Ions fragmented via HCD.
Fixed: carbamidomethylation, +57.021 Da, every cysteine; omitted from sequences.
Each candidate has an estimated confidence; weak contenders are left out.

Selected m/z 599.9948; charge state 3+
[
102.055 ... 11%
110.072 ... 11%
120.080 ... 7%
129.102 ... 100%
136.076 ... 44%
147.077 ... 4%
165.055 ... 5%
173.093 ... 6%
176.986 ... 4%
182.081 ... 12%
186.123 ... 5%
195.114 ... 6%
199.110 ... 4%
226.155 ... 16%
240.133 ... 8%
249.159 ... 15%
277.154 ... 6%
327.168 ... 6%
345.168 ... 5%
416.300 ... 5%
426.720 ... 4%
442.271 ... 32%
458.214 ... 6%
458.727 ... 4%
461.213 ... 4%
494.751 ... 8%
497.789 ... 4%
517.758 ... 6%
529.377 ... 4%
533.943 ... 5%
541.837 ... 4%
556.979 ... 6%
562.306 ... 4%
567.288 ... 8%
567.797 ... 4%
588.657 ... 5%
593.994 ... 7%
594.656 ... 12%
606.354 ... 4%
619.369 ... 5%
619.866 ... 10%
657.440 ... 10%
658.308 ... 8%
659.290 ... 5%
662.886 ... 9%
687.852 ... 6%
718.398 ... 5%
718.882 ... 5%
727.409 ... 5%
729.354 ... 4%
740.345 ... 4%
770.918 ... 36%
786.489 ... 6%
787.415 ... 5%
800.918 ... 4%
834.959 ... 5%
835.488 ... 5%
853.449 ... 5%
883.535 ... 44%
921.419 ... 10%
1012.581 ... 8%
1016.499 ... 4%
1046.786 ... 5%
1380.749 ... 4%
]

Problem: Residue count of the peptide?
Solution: Peptide length = 15 residues.

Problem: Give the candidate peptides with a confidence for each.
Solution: (ac)-SKSESPKEPEQLRKL (confidence 0.99)

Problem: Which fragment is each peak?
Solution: 416.300 [y3], 529.377 [y4], 657.440 [y5], 786.489 [y6], 883.535 [y7], 442.271 [y7++], 1012.581 [y8], 619.369 [y10++], 662.886 [y11++], 727.409 [y12++], 770.918 [y13++], 834.959 [y14++], 556.979 [y14+++], 173.093 [b3++], 658.308 [b6], 497.789 [y8-H2O++], 718.398 [y12-H2O++], 718.882 [y12-NH3++], 240.133 [b2-H2O], 327.168 [b3-H2O], 102.055 [a1], 593.994 [precursor-H2O+++]